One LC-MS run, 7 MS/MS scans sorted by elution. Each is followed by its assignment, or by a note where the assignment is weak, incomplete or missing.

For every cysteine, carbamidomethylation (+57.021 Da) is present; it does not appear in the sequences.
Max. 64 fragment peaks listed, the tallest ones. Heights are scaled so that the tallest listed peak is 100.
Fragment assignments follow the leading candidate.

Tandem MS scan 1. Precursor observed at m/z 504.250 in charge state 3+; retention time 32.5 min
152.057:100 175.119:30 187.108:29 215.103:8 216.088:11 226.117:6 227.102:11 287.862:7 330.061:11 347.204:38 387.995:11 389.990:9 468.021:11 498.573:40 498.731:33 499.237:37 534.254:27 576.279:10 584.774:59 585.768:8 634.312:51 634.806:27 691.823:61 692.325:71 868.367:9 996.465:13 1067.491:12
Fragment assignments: none
Best match: unidentified

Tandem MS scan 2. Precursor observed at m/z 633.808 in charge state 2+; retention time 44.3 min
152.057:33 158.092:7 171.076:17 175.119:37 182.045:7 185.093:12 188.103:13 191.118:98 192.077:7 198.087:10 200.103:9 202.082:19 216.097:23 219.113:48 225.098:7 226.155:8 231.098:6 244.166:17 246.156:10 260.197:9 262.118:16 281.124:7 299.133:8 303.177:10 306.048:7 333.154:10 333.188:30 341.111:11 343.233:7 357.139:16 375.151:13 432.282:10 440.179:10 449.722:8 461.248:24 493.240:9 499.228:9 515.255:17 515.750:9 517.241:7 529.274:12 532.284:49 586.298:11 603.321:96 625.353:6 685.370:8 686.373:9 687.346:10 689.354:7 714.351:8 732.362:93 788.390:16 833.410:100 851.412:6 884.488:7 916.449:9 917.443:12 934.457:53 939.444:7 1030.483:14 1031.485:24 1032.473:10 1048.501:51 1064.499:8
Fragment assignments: none
Best match: none found
Seems to contain ions of: SNFETTAGPGER (2+), giving 175.119 (y1); 202.082 (b2); 515.255 (y5); 586.298 (y6); 687.346 (y7); 788.390 (y8); 1064.499 (y10)

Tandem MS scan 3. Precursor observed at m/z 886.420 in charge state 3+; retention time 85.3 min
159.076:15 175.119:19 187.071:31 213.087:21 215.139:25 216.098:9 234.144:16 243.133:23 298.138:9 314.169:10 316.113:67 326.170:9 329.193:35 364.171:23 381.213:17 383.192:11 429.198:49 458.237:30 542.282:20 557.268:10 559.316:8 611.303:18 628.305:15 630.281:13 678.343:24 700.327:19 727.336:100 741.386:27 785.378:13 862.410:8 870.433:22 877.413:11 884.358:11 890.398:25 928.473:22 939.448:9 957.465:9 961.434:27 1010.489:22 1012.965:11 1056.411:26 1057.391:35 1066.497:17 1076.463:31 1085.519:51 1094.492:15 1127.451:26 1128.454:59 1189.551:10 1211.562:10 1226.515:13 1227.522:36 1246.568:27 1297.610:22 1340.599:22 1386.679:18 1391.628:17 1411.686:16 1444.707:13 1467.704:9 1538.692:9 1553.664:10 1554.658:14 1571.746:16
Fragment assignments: none
Best match: no confident match

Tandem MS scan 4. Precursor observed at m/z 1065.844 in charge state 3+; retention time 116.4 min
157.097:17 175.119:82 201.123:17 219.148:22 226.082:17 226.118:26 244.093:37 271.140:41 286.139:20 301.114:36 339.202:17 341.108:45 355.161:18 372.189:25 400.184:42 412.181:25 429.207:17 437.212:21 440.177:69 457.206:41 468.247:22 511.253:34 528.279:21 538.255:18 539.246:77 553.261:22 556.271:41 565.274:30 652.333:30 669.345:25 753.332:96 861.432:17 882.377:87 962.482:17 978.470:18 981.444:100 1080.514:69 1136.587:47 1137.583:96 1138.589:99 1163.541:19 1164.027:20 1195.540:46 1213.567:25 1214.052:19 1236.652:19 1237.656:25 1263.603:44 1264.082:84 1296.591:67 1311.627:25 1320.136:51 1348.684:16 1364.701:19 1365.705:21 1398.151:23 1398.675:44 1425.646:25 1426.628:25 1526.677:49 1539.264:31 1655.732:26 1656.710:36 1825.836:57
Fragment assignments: none
Best match: no peptide assigned
Seems to contain ions of: VGNEGVITVEENKGLETETDVVEGMQFDR (3+), giving 157.097 (b2); 175.119 (y1); 271.140 (b3); 400.184 (b4); 437.212 (y3); 457.206 (b5); 556.271 (b6); 565.274 (y4); 753.332 (y6); 882.377 (y7); 981.444 (y8); 1080.514 (y9); 1195.540 (y10); 1296.591 (y11); 1526.677 (y13); 1655.732 (y14); 1825.836 (y16)

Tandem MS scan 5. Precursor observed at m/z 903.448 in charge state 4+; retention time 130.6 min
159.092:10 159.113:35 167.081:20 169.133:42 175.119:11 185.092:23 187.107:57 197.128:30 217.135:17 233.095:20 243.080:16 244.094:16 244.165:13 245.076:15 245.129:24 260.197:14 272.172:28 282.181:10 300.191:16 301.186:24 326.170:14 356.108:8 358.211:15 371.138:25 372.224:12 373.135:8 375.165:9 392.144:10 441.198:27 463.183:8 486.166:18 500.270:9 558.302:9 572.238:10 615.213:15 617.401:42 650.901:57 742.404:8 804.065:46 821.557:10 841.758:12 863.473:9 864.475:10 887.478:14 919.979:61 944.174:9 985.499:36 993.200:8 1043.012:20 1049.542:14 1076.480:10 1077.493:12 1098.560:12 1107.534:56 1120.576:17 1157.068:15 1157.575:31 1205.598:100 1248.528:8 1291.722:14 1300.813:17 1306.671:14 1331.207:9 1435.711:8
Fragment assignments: none
Best match: none found

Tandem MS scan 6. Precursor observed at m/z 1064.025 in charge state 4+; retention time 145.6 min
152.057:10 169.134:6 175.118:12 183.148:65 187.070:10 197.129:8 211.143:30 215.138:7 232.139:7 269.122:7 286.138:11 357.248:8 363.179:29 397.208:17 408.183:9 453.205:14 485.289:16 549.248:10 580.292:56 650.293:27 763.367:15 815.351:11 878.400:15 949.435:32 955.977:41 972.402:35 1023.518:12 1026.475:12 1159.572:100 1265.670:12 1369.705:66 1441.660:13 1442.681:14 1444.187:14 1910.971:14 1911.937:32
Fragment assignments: none
Best match: unknown

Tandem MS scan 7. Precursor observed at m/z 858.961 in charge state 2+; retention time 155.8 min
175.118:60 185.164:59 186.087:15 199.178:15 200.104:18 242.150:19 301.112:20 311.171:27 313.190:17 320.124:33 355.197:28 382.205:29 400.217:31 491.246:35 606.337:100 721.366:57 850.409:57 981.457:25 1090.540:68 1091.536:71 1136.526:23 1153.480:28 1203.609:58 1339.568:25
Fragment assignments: 175.118 (y1 +R); 1091.536 (y9); 200.104 (b3 +AAG); 313.190 (b4 +I)
Best match: AAGIVLTARADGWLM(+15.99)R [0.35]; alternatively ASAGLLITEGAQISAEGK as its M+1 isotope [0.20]

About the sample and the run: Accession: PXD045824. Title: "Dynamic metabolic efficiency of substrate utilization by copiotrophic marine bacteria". Species in the dataset: Alteromonas macleodii and Ruegeria pomeroyi DSS-3. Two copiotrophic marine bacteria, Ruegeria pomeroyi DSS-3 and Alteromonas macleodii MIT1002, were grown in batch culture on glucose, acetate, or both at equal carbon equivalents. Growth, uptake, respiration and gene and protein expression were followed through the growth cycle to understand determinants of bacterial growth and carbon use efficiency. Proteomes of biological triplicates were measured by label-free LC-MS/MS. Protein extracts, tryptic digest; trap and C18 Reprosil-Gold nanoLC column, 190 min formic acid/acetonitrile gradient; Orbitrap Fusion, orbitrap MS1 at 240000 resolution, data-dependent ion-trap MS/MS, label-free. Digestion was done with trypsin. Measured on Orbitrap Fusion.